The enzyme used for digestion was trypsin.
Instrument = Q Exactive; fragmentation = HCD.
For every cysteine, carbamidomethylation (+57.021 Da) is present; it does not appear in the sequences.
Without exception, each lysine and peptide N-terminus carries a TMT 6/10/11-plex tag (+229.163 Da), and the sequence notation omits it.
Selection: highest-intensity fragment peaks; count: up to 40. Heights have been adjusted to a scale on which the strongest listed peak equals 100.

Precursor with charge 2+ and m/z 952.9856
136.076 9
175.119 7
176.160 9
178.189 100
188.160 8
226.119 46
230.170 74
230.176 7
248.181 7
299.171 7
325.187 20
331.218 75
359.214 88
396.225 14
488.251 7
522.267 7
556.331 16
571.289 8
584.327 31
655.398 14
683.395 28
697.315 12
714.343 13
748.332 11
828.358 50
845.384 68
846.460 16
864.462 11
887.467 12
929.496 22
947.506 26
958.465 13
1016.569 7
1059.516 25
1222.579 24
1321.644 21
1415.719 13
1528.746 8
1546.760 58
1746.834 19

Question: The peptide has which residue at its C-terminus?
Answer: It is methionine (M).

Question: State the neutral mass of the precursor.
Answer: The expression (m/z − 1.00728) × 2 evaluates to 1903.957 Da.

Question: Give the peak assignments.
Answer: y6 = 748.33, y7 +P = 845.38, y8 +L = 958.47, y9 +T = 1059.52, y10 +Y = 1222.58, y11 +V = 1321.64, y13 +PQ = 1546.76, b1 +E = 359.21, b3 +PQ = 584.33, b4 +V = 683.40, b5 +Y = 846.46, b6 +T = 947.51, y7-NH3 = 828.36, y13-H2O = 1528.75, b6-H2O = 929.50, a1 = 331.22, a3 = 556.33, a4 = 655.40, internal-PQ = 226.12, internal-PQV = 325.19, internal-PQVY = 488.25, imm Y = 136.08, whole tag = 230.17

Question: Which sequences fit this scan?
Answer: EPQVYTLPPSREEM (firm, 99%)

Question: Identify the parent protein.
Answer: Immunoglobulin heavy constant gamma 2 (IGHG2, P01859), residues 224 to 237 (not unique: other genes encoding it, 1).

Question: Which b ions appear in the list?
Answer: b1, b3, b4, b5 and b6.